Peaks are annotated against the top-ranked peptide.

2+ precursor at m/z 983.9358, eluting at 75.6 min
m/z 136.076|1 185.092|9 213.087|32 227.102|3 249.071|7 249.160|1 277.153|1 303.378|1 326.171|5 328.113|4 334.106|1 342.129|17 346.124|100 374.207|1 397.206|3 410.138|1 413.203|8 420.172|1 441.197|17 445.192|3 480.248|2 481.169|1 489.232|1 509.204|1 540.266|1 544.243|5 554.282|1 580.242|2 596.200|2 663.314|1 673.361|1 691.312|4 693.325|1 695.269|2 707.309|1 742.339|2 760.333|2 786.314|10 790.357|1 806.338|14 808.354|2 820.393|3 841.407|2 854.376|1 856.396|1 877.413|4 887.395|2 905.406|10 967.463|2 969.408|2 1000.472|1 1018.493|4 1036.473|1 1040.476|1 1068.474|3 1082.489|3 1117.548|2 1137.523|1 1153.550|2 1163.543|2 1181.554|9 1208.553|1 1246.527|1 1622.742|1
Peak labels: 136.076 (immonium Y), 185.092 (int. PD-CO), 213.087 (int. PD), 227.102 (int. PE), 249.071 (y2), 249.160 (a2), 277.153 (b2), 326.171 (int. PLD), 328.113 (y3-H2O), 334.106 (int. DAM[Oxidation]), 342.129 (int. PED), 346.124 (y3), 374.207 (b3), 397.206 (int. PLDA), 410.138 (int. M[Oxidation]FD), 441.197 (int. DVPE), 445.192 (y4), 489.232 (int. YPLD), 509.204 (int. M[Oxidation]FDV), 544.243 (int. PLDAM[Oxidation]), 673.361 (b6), 691.312 (int. PLDAM[Oxidation]F), 786.314 (y7), 820.393 (b7), 967.463 (b8), 1018.493 (b9-CH4SO), 1082.489 (b9), 1117.548 (b10-CH4SO), 1163.543 (b10-H2O), 1181.554 (b10)
Best candidate: IYPLDAM[Oxidation]FDVPEDVPDD
Est. probability: 99%
Molecular formula: C88H127N17O32S | Peptide ends: one end was not made by the enzyme

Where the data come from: Protein digestion was performed with trypsin. Precursors were fragmented using HCD.